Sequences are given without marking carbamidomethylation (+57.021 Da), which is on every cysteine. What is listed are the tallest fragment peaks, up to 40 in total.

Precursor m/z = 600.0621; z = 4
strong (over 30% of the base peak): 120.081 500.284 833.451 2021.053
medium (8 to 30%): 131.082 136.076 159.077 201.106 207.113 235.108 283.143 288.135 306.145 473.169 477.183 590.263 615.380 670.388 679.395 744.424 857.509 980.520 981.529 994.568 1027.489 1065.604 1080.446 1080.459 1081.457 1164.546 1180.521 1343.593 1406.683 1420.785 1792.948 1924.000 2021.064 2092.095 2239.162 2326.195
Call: ASFAPMEDKLNQAHIEVQQLK, 0.99
PTMs: none; Mass error: +1.4 ppm; Intensity explained: 55%; Bonds covered: 12 of 20
Fragment annotation:
mz,ion
120.081,immonium F
131.082,a2
159.077,b2
207.113,internal SF-CO
235.108,internal SF
288.135,b3-H2O
306.145,b3
473.169,internal PMED
615.380,y5
744.424,y6
857.509,y7
994.568,y8
1065.604,y9
1420.785,y12
1792.948,y15
1924.000,y16
2021.053,y17
2092.095,y18
2239.162,y19
2326.195,y20

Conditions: Sample origin: Sus scrofa domesticus. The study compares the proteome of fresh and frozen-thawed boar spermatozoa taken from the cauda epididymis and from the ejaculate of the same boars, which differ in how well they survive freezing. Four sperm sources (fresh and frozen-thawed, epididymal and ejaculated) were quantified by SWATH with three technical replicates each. Sample conditions: material: spermatozoa. Peptides were produced with trypsin as the protease. The mass spectrometer was TripleTOF 5600.